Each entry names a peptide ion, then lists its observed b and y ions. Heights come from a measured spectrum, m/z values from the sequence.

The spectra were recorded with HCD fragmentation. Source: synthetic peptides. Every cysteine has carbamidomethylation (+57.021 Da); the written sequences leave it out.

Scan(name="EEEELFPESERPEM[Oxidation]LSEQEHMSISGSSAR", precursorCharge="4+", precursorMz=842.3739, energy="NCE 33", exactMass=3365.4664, mz_values=[175.119, 246.156, 259.092, 333.188, 388.135, 420.220, 477.242, 516.748, 517.178, 564.274, 581.269, 630.262, 645.299, 677.358, 716.665, 764.390, 788.690, 831.704, 864.055, 883.396, 895.430, 913.078, 950.773, 993.787, 996.443, 1032.489, 1074.494, 1161.532, 1182.531, 1289.590, 1295.579], intensity_values=[1532, 221, 9346, 237, 1917, 262, 1141, 1234, 1283, 3306, 311, 677, 621, 2075, 332, 6484, 512, 820, 10000, 495, 2661, 4790, 867, 724, 316, 891, 259, 637, 439, 358, 1252], annotation=["y1", "y2", "b2", "y3", "b3", "y4", "y5", "y10 2+", "b4", "y6", "y11 2+", "b5", "y12 2+", "y7", "y19 3+", "y8", "y21 3+", "y22 3+", "y23 3+", "y16 2+", "y9", "y24 3+", "y25 3+", "y26 3+", "y18 2+", "y10", "y19 2+", "y11", "y21 2+", "y12", "y23 2+"])

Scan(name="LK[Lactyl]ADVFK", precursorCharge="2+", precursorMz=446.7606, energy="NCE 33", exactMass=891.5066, mz_values=[147.113, 294.181, 314.207, 385.245, 390.219, 393.250, 500.271, 508.277, 579.314, 599.340, 779.430], intensity_values=[6216, 6772, 3896, 822, 897, 3406, 2207, 2427, 10000, 511, 8208], annotation=["y1", "y2", "b2", "b3", "y6 2+", "y3", "b4", "y4", "y5", "b5", "y6"])

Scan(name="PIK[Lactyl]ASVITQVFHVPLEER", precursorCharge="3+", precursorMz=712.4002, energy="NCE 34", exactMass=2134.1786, mz_values=[175.119, 211.144, 304.162, 391.245, 411.260, 433.204, 440.238, 441.768, 482.297, 513.772, 546.288, 555.332, 569.329, 627.336, 643.341, 668.398, 677.859, 697.396, 734.401, 742.409, 746.930, 781.482, 783.936, 827.452, 862.970, 879.468, 882.529, 963.028, 1010.588, 1019.570, 1026.537, 1109.656, 1125.605, 1253.664, 1256.725, 1354.711, 1467.795, 1653.896, 1724.933], intensity_values=[1582, 1416, 2191, 174, 3052, 319, 698, 309, 1251, 319, 334, 238, 523, 281, 10000, 995, 834, 496, 723, 3662, 169, 1067, 308, 952, 1415, 4502, 280, 1415, 385, 261, 4766, 333, 1923, 1234, 183, 2341, 902, 335, 148], annotation=["y1", "b2", "y2", "b7 2+", "b3", "y3", "y7 2+", "b8 2+", "b4", "y8 2+", "y4", "b10 2+", "b5", "y10 2+", "y5", "b6", "y11 2+", "b12 2+", "y12 2+", "y6", "b13 2+", "b7", "y13 2+", "y14 2+", "y15 2+", "y7", "b8", "y16 2+", "b9", "y17 2+", "y8", "b10", "y9", "y10", "b11", "y11", "y12", "y14", "y15"])

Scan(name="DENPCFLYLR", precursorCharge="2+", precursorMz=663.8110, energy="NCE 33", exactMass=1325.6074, mz_values=[175.119, 245.077, 288.203, 359.120, 436.228, 451.266, 484.755, 564.350, 711.419, 871.449, 968.502, 1082.545], intensity_values=[2474, 2681, 732, 556, 159, 1772, 2876, 1434, 3147, 2588, 10000, 1826], annotation=["y1", "b2", "y2", "b3", "y6 2+", "y3", "y7 2+", "y4", "y5", "y6", "y7", "y8"])

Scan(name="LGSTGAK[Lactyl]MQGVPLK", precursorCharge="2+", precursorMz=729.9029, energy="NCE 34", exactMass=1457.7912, mz_values=[147.113, 171.113, 258.145, 260.197, 357.250, 359.193, 456.318, 486.781, 487.251, 513.340, 601.334, 641.398, 656.850, 687.367, 772.439, 818.408, 946.466, 972.555, 1043.592, 1100.613, 1102.556, 1201.661, 1288.693, 1345.714], intensity_values=[2421, 1775, 1113, 1479, 10000, 147, 483, 185, 112, 1456, 274, 908, 156, 209, 2939, 142, 208, 1956, 1071, 2930, 261, 769, 270, 672], annotation=["y1", "b2", "b3", "y2", "y3", "b4", "y4", "y8 2+", "b6", "y5", "y11 2+", "y6", "b13 2+", "b7", "y7", "b8", "b9", "y8", "y9", "y10", "b11", "y11", "y12", "y13"])

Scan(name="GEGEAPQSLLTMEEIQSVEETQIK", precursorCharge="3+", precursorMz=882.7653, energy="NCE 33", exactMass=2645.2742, mz_values=[147.113, 187.071, 244.093, 260.197, 373.135, 388.255, 444.173, 489.303, 618.346, 669.284, 747.388, 756.316, 846.457, 869.400, 933.489, 982.484, 1061.547, 1083.532, 1174.631, 1214.572, 1303.674, 1432.717, 1472.657, 1664.805], intensity_values=[2805, 3811, 1313, 1763, 726, 1776, 1355, 5176, 2822, 790, 7407, 723, 4617, 2139, 10000, 1798, 5420, 1685, 2461, 660, 714, 757, 1635, 807], annotation=["y1", "b2", "b3", "y2", "b4", "y3", "b5", "y4", "y5", "b7", "y6", "b8", "y7", "b9", "y8", "b10", "y9", "b11", "y10", "b12", "y11", "y12", "b14", "y14"])

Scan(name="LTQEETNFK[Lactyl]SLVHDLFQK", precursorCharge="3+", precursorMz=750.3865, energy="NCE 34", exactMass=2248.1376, mz_values=[147.113, 215.139, 268.166, 275.171, 343.198, 394.208, 422.240, 443.743, 472.240, 535.324, 543.801, 643.859, 650.351, 717.393, 774.414, 787.410, 824.938, 886.478, 889.460, 953.981, 963.442, 999.562, 1018.010, 1068.534, 1086.594, 1286.710, 1433.779, 1547.822, 1648.869, 1777.912], intensity_values=[3313, 3555, 256, 1931, 535, 1278, 2903, 559, 410, 2642, 1099, 2081, 3225, 2578, 2134, 8828, 3237, 4114, 2257, 2496, 260, 3096, 455, 568, 10000, 4338, 2123, 1022, 542, 324], annotation=["y1", "b2", "y4 2+", "y2", "b3", "y6 2+", "y3", "y7 2+", "b4", "y4", "y9 2+", "y10 2+", "y5", "y11 2+", "y12 2+", "y6", "y13 2+", "y7", "y14 2+", "y15 2+", "b8", "y8", "y16 2+", "y17 2+", "y9", "y10", "y11", "y12", "y13", "y14"])

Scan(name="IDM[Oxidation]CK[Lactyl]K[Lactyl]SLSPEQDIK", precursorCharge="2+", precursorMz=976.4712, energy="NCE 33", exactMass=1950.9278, mz_values=[147.113, 229.118, 260.197, 376.154, 503.282, 729.378, 816.410, 929.494, 1016.526, 1216.642, 1416.758], intensity_values=[3350, 1091, 2089, 2686, 1803, 10000, 6626, 1986, 8418, 5103, 2084], annotation=["y1", "b2", "y2", "b3", "y4", "y6", "y7", "y8", "y9", "y10", "y11"])

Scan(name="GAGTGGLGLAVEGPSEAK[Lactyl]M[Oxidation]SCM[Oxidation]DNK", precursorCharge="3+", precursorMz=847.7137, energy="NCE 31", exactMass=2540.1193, mz_values=[129.066, 131.081, 147.113, 186.087, 261.156, 287.135, 344.156, 376.183, 514.262, 523.218, 594.738, 684.367, 702.776, 755.405, 779.813, 854.473, 983.516, 985.929, 1040.537, 1070.982, 1140.993, 1424.702, 1558.618], intensity_values=[2137, 908, 3735, 3909, 10000, 3096, 1541, 2086, 1854, 3066, 1081, 4392, 205, 5615, 3845, 1670, 2078, 562, 1843, 249, 680, 115, 233], annotation=["b2", "y2 2+", "y1", "b3", "y2", "b4", "b5", "y3", "b7", "y4", "y9 2+", "b9", "y11 2+", "b10", "y13 2+", "b11", "b12", "y17 2+", "b13", "y19 2+", "b23 2+", "b17", "y13"])